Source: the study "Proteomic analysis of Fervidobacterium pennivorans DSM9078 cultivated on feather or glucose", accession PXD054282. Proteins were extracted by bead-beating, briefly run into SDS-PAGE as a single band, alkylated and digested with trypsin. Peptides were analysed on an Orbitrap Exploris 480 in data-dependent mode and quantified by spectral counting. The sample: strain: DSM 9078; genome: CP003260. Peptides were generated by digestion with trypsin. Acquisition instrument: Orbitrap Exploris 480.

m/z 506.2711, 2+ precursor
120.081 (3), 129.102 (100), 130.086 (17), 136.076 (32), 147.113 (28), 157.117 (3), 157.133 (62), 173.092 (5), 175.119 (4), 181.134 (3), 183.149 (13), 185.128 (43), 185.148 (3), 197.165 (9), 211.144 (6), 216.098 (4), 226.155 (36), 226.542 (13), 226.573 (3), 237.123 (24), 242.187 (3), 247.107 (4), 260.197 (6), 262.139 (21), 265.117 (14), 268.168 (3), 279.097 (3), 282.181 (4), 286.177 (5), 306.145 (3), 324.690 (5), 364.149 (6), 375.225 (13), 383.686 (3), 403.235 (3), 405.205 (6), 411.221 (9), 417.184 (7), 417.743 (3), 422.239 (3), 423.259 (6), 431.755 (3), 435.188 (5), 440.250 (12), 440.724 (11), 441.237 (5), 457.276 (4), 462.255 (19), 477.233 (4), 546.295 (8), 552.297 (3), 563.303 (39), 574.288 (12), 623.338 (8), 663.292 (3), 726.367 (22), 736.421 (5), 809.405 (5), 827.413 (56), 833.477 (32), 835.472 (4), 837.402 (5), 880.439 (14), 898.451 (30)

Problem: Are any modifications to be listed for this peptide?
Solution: Negative.

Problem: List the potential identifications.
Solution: LATYTSLDK 0.99

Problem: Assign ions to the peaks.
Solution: {"y1": 147.113, "y2": 262.139, "y3": 375.225, "y4": 462.255, "y5": 563.303, "y6": 726.367, "y7": 827.413, "y8": 898.451, "b2": 185.128, "b3": 286.177, "y1-H2O": 129.102, "y1-NH3": 130.086, "y7-H2O": 809.405, "y7-H2O 2+": 405.205, "y8-H2O": 880.439, "y8-H2O 2+": 440.724, "b3-H2O": 268.168, "a2": 157.133, "int AT": 173.092, "int TY-CO": 237.123, "int TY-H2O": 247.107, "int TY": 265.117, "imm. Y": 136.076}
Probably mixed in: KITNPKPIAEYIK, charge 3, m/z 505.64; its peaks: b2 242.187, y2 260.197, y3 423.259, b4 457.276, y5 623.338, y6 736.421, y7 833.477